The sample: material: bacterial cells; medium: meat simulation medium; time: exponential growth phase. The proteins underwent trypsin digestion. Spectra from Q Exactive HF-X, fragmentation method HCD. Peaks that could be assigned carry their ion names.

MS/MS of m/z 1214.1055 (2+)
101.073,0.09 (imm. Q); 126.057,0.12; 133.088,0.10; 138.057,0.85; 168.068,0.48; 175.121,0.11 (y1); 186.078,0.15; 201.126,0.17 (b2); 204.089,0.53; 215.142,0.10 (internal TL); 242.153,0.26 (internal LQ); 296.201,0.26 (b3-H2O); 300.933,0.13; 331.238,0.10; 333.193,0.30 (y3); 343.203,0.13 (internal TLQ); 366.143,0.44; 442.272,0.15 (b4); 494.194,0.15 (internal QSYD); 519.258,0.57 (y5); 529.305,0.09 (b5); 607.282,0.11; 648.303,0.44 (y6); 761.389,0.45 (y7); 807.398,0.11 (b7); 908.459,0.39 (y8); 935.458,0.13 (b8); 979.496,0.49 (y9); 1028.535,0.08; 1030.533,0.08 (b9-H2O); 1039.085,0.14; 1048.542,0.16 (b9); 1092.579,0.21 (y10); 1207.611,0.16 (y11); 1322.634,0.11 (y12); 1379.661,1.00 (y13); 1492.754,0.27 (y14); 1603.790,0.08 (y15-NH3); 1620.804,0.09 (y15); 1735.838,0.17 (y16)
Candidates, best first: {"VTLQSYDQIGDDIAFLEGEGTR": "very high, 99%"}
Modified residues: none
Theoretical neutral mass: 2426.1601 Da
Backbone bonds with an ion: 17 of 21
Source protein: ASCH domain-containing protein (C122C_0574, A0A9Q3SYQ9)
Neutral mass: 2426.196 Da
Order taken from the database: V1-T2, L3-Q4, G18-E19, G20-T21